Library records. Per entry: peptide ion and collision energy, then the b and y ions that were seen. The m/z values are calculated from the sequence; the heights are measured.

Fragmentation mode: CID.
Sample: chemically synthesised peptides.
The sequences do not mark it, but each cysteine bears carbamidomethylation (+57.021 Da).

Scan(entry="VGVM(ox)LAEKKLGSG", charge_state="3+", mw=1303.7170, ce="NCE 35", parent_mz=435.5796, mz=np.array([157.097, 163.071, 220.093, 231.140, 256.166, 295.187, 333.177, 359.708, 395.227, 403.201, 451.769, 461.272, 516.285, 525.287, 543.323, 571.834, 574.821, 587.322, 589.367, 603.332, 615.350, 716.365, 718.409, 789.446, 902.531, 1049.566]), height=np.array([2, 1, 1, 1, 1, 1, 1, 1, 2, 1, 2, 1, 1, 15, 4, 9, 28, 1, 1, 100, 1, 1, 1, 1, 1, 1]), ion=["b2", "y2", "y3", "y5 2+", "b3", "y6 2+", "y4", "y7 2+", "y8 2+", "b4", "y9 2+", "y5", "b5", "y10 2+", "b10 2+", "b11 2+", "y11 2+", "b6", "y6", "y12 2+", "b12 2+", "b7", "y7", "y8", "y9", "y10"])

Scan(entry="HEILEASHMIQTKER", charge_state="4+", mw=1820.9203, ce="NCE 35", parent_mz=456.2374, mz=np.array([175.119, 178.440, 221.126, 247.142, 258.820, 267.109, 267.156, 302.501, 304.162, 311.663, 331.185, 347.182, 348.187, 350.168, 377.198, 380.193, 387.727, 387.862, 390.698, 400.877, 430.548, 432.257, 453.247, 459.227, 464.231, 481.586, 493.277, 506.929, 519.280, 521.777, 524.748, 533.304, 562.294, 565.293, 581.290, 600.811, 622.320, 645.319, 661.363, 665.333, 693.357, 695.843, 721.875, 774.447, 778.417, 780.389, 905.487, 917.448, 1042.546, 1048.488, 1129.578, 1161.572, 1200.615]), height=np.array([9, 1, 6, 2, 2, 32, 32, 2, 21, 3, 6, 3, 83, 1, 42, 28, 23, 23, 8, 100, 5, 26, 1, 4, 1, 23, 33, 2, 35, 61, 23, 32, 16, 64, 21, 65, 58, 14, 22, 66, 23, 3, 44, 12, 2, 14, 8, 1, 1, 1, 1, 1, 1]), ion=["y1", "y4 3+", "y5 3+", "b4 2+", "y6 3+", "b2", "y4 2+", "y7 3+", "y2", "b5 2+", "y5 2+", "b6 2+", "y8 3+", "b9 3+", "y9 3+", "b3", "y6 2+", "b10 3+", "b7 2+", "y10 3+", "b11 3+", "y3", "y7 2+", "b8 2+", "b12 3+", "y12 3+", "b4", "b13 3+", "y13 3+", "y8 2+", "b9 2+", "y4", "y14 3+", "y9 2+", "b10 2+", "y10 2+", "b5", "b11 2+", "y5", "y11 2+", "b6", "b12 2+", "y12 2+", "y6", "y13 2+", "b7", "y7", "b8", "y8", "b9", "y9", "b10", "y10"])

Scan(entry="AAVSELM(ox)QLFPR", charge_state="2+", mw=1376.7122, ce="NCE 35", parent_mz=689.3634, mz=np.array([242.150, 272.172, 329.182, 404.213, 419.240, 458.225, 460.755, 525.276, 532.324, 568.792, 571.309, 618.326, 653.845, 660.383, 718.344, 807.418, 846.403, 920.502, 959.487, 1049.545, 1106.555, 1136.577, 1203.608, 1235.645]), height=np.array([1, 57, 1, 1, 100, 3, 1, 1, 6, 9, 5, 11, 1, 9, 5, 11, 5, 12, 81, 5, 68, 7, 3, 1]), ion=["b3", "y2", "b4", "y6 2+", "y3", "b5", "y7 2+", "y8 2+", "y4", "y9 2+", "b6", "y10 2+", "y11 2+", "y5", "b7", "y6", "b8", "y7", "b9", "y8", "b10", "y9", "b11", "y10"])

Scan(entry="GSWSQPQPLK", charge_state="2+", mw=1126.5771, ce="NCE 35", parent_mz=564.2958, mz=np.array([260.197, 331.140, 355.713, 357.250, 399.229, 418.172, 485.308, 492.269, 535.785, 546.231, 582.361, 643.283, 710.420, 771.342, 797.452, 868.395, 981.479, 983.531]), height=np.array([1, 4, 1, 32, 1, 12, 2, 35, 1, 52, 100, 1, 13, 24, 25, 1, 16, 2]), ion=["y2", "b3", "y6 2+", "y3", "y7 2+", "b4", "y4", "y8 2+", "y9 2+", "b5", "y5", "b6", "y6", "b7", "y7", "b8", "b9", "y8"])

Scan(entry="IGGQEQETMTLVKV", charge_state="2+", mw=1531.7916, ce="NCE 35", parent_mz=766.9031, mz=np.array([228.134, 246.181, 345.250, 356.193, 396.238, 458.334, 485.235, 559.381, 589.310, 613.294, 653.340, 681.850, 690.422, 708.364, 710.361, 742.337, 791.470, 843.384, 920.512, 974.425, 1048.571, 1075.472, 1177.613, 1188.557, 1287.625, 1305.672, 1362.693, 1415.720, 1419.715]), height=np.array([4, 54, 22, 12, 1, 28, 9, 54, 8, 14, 11, 21, 32, 26, 17, 18, 51, 11, 51, 23, 55, 23, 50, 29, 100, 1, 4, 1, 6]), ion=["b3", "y2", "y3", "b4", "y7 2+", "y4", "b5", "y5", "y10 2+", "b6", "y11 2+", "y12 2+", "y6", "b13 2+", "y13 2+", "b7", "y7", "b8", "y8", "b9", "y9", "b10", "y10", "b11", "b12", "y11", "y12", "b13", "y13"])

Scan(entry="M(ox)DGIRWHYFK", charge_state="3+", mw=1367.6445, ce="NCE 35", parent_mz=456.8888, mz=np.array([147.113, 229.126, 263.070, 294.181, 295.142, 297.655, 320.091, 388.181, 390.695, 433.175, 457.245, 468.746, 525.288, 538.243, 553.798, 589.276, 594.303, 611.312, 611.777, 775.356, 780.383, 912.414]), height=np.array([4, 1, 13, 5, 3, 2, 2, 2, 2, 2, 1, 10, 12, 8, 100, 2, 5, 74, 74, 1, 1, 1]), ion=["y1", "y3 2+", "b2", "y2", "b5 2+", "y4 2+", "b3", "b6 2+", "y5 2+", "b4", "y3", "y6 2+", "y7 2+", "b8 2+", "y8 2+", "b5", "y4", "y9 2+", "b9 2+", "b6", "y5", "b7"])

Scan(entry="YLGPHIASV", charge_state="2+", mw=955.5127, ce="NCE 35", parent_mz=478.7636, mz=np.array([205.118, 276.155, 277.155, 284.648, 312.179, 334.176, 340.690, 341.190, 376.708, 389.239, 397.232, 420.224, 431.229, 526.298, 568.288, 623.351, 680.373, 681.372, 752.409, 793.457, 839.441]), height=np.array([9, 2, 32, 1, 1, 3, 3, 3, 1, 2, 5, 10, 1, 3, 4, 4, 100, 41, 19, 4, 14]), ion=["y2", "y3", "b2", "b5 2+", "y6 2+", "b3", "y7 2+", "b6 2+", "b7 2+", "y4", "y8 2+", "b8 2+", "b4", "y5", "b5", "y6", "y7", "b6", "b7", "y8", "b8"])

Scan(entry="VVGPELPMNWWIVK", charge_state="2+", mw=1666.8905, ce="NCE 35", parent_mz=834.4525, mz=np.array([246.181, 256.166, 353.218, 359.265, 482.261, 537.284, 545.345, 593.826, 595.345, 658.347, 692.398, 706.873, 731.424, 735.384, 784.918, 823.438, 845.467, 937.481, 976.507, 1073.560, 1123.560, 1186.644, 1309.640, 1315.687, 1412.740, 1422.724, 1469.761, 1521.792]), height=np.array([1, 1, 1, 2, 1, 1, 4, 1, 24, 1, 1, 29, 3, 73, 5, 2, 3, 1, 2, 100, 3, 12, 2, 1, 2, 2, 6, 3]), ion=["y2", "b3", "b4", "y3", "b5", "y8 2+", "y4", "y9 2+", "b6", "y10 2+", "b7", "y11 2+", "y5", "y12 2+", "y13 2+", "b8", "y6", "b9", "y7", "y8", "b10", "y9", "b11", "y10", "y11", "b12", "y12", "b13"])